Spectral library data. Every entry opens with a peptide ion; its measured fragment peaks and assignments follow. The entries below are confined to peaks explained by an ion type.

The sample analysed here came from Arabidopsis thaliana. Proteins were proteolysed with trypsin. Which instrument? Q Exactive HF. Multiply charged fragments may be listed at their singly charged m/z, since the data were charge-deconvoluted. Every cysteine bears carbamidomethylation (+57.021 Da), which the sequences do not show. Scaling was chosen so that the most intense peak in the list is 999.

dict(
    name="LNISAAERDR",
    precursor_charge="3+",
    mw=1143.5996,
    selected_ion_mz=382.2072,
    peak_list=[
    (84.045, 37, "immonium E-18"),
    (86.097, 999, "immonium L/I"),
    (87.056, 43, "immonium N"),
    (88.040, 33, "immonium D"),
    (102.055, 36, "immonium E"),
    (112.087, 38, "immonium R-17"),
    (131.082, 19, "SA-28 internal"),
    (159.076, 18, "SA internal"),
    (173.128, 49, "IS-28 internal"),
    (175.119, 276, "y1"),
    (183.113, 138, "IS-18 internal"),
    (200.139, 125, "a2"),
    (201.123, 67, "IS internal"),
    (211.108, 99, "b2-17"),
    (223.626, 36, "y3^2+"),
    (228.134, 199, "b2"),
    (323.666, 17, "y5^2+"),
    (717.364, 162, "y6"),
    (787.366, 44, "y7-17"),
    (804.394, 596, "y7"),
    (917.479, 638, "y8"),
    (1014.495, 501, "y9-17"),
    (1031.522, 904, "y9")
]
)
Reliability: confident, 99%